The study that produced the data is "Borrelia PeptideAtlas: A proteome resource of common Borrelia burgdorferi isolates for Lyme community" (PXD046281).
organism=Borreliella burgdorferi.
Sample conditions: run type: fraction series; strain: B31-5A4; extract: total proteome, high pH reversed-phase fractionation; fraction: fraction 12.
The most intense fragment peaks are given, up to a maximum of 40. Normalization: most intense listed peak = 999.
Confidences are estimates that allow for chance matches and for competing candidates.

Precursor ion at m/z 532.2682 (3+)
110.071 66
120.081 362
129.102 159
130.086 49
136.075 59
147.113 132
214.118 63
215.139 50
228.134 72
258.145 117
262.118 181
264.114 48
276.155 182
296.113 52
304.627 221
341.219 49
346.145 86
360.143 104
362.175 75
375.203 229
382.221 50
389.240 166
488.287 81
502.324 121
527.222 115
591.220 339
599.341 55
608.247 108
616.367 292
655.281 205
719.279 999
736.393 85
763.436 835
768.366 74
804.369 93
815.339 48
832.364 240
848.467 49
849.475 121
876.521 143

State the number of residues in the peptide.
A total of 12 residues.

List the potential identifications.
DEILKHY(+79.97)NLLKE
Probability: 0.99

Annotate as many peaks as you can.
y2 at 276.155 | y3 at 389.240 | y4 at 502.324 | y5 at 616.367 | b5 at 599.341 | b6 at 736.393 | y2-H2O at 258.145 | imm(H) at 110.071 | imm(Y) at 136.075

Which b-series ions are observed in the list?
b5 and b6.